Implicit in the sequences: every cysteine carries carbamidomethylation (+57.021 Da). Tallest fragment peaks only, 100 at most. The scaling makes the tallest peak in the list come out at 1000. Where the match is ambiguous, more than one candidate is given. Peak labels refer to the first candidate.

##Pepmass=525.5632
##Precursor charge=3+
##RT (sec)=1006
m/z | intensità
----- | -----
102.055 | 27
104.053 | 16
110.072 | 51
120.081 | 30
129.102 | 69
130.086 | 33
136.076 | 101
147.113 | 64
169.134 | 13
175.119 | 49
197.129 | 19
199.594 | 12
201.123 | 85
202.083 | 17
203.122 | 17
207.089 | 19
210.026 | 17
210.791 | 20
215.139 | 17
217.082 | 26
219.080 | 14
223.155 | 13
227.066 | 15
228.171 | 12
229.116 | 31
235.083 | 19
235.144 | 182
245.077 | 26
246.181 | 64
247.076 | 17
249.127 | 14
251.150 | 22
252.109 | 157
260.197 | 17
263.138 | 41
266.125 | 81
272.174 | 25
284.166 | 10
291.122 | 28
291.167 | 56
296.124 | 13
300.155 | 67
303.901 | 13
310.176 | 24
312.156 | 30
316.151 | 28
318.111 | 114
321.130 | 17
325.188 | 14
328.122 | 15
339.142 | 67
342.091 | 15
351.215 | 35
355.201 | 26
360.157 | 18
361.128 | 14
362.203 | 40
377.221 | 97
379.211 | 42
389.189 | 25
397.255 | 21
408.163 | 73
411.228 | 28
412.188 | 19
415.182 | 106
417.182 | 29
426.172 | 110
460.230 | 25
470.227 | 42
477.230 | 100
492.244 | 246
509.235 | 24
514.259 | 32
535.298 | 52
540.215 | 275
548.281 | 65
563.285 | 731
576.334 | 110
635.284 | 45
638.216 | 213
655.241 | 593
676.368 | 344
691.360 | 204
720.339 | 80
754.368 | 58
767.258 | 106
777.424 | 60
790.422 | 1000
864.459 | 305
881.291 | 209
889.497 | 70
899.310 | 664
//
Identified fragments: y5 = 563.285; b8 = 899.310; b6 = 655.241; y6 = 676.368; b5 = 540.215; y4 = 492.244; b6-NH3 = 638.216; b2 = 252.109; ADM internal = 318.111; b4 = 426.172; b7-NH3 = 767.258; DIAD internal = 415.182; y3 = 377.221; DI-CO internal = 201.123; b4-H2O = 408.163; y1-H2O = 129.102; DIA internal = 300.155; b3 = 339.142; y1 = 147.113; y2 = 246.181; Imm-H = 110.072; y1-NH3 = 130.086; DI internal = 229.116; ADMV internal = 417.182; Imm-E = 102.055; DE-CO internal = 217.082; DE internal = 245.077; y9-H2O^2+ = 509.235; b2-NH3 = 235.083; DM internal = 247.076; NS internal = 202.083; b3-H2O = 321.130; Imm-M = 104.053; b6^2+ = 328.122; DE-H2O internal = 227.066; DM-CO internal = 219.080; y2-H2O = 228.171
Possible sequences: {"HNSSNDEDIADMVK": "99%"}
Mass error: -0.1 ppm
Share of listed intensity explained: 56%
Cleavages seen: 11 of 13
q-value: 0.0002
Measured neutral mass: 1573.668 Da

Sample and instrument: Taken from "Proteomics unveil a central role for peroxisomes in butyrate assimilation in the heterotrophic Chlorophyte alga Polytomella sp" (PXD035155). The sample originates from Polytomella sp. SAG 198.80. Sample conditions: strain: SAG 198.80; material: cells; medium: HAP medium with acetate (1 gC/L); time: exponential growth phase. The peptides come from proteins digested with trypsin. Acquired on Q Exactive HF.